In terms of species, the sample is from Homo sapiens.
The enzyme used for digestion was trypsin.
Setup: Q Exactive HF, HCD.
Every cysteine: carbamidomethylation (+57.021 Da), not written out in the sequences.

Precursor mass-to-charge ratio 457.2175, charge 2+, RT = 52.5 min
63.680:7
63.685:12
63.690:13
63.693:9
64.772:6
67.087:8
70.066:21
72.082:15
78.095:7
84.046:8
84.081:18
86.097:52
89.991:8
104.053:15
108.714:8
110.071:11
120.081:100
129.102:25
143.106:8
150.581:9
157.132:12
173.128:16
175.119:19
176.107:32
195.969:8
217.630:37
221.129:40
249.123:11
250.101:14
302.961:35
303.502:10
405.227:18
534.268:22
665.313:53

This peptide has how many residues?
7 residues in total.

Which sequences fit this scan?
- FTMEMVR	highly likely, 95%

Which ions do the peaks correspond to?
[(72.08, "Imm-V"), (84.05, "Imm-E-H2O"), (104.05, "Imm-M"), (120.08, "Imm-F"), (175.12, "y1"), (221.13, "a2"), (249.12, "b2"), (405.23, "y3"), (534.27, "y4"), (665.31, "y5")]

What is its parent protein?
Centrosome-associated protein 350 (CEP350, Q5VT06), residues 1679 to 1685.